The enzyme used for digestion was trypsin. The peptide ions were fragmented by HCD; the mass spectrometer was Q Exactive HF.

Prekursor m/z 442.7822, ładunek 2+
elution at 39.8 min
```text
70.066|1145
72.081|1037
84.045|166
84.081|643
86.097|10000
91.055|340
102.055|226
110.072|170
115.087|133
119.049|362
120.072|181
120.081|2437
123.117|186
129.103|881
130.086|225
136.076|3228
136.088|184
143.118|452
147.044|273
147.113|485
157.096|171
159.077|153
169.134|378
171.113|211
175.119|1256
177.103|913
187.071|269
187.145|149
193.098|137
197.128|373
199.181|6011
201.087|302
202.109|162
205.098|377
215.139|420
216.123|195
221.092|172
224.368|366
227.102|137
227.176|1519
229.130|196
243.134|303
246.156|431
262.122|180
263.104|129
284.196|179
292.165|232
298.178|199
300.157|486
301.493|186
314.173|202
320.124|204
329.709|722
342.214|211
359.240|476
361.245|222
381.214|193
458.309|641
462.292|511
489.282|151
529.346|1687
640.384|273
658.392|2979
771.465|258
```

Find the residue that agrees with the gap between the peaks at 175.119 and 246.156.
Here the gap is 71.037, a match for alanine (A) with its residue mass of 71.037.

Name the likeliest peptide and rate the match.
LLEAVIAR (near certain)

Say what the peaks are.
72.08: imm V
84.05: imm E-H2O
86.10: imm L/I
102.06: imm E
143.12: int. AV-CO
171.11: int. AV
175.12: y1
199.18: a2
201.09: int. EA
215.14: int. LE-CO
227.18: b2
229.13: y2-NH3
243.13: int. LE
246.16: y2
284.20: int. AVI
300.16: int. EAV
314.17: int. LEA
342.21: y3-NH3
359.24: y3
458.31: y4
529.35: y5
640.38: y6-H2O
658.39: y6

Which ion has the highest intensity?
The signal at m/z 86.097 corresponds to imm L/I, namely the immonium ion of leucine or isoleucine.

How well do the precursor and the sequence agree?
Theory gives m/z 442.7818; the error is then +0.8 ppm.

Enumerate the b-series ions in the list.
b2.

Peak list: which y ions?
y1, y2, y3, y4, y5 and y6.